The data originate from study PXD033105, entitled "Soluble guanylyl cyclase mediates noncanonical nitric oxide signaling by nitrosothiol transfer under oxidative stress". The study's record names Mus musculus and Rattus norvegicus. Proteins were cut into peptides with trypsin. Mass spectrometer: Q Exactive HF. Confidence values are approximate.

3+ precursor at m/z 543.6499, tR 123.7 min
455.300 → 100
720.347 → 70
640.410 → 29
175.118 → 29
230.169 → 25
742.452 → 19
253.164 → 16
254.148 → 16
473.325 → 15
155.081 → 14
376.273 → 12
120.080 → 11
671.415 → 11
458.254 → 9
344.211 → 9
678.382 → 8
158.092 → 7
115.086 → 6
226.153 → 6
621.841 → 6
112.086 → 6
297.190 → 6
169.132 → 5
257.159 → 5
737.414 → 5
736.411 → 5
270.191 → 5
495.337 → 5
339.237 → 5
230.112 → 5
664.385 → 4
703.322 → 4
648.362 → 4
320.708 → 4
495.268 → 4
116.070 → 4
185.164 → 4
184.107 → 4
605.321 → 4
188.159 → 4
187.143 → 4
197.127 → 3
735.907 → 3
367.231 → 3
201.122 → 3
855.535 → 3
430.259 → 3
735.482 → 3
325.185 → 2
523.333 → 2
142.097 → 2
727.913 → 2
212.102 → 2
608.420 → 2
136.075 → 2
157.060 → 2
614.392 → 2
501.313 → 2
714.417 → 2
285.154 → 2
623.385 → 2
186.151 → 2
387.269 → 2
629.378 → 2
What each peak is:
175.118: y1
387.269: y3
640.410: y6
320.708: y6 2+
455.300: y8 2+
344.211: b1
458.254: b2
605.321: b3
720.347: b4
495.268: b6 2+
621.841: b9 2+
678.382: b10 2+
727.913: b11 2+
158.092: y1-NH3
257.159: y2-NH3
623.385: y6-NH3
703.322: b4-NH3
430.259: a2
155.081: int PG
254.148: int PGV
270.191: int LR
367.231: int PGVI
112.086: imm. R-NH3
120.080: imm. F
230.169: whole tag
Potential peptides:
  [TMT6plex]-NNFDLRPGVIVR | 99%
PTMs: a TMT 6/10/11-plex tag on the N-terminus
Elemental formula: C70[13C]4H122N21[15N]O19
Monoisotopic mass: 1627.9361 Da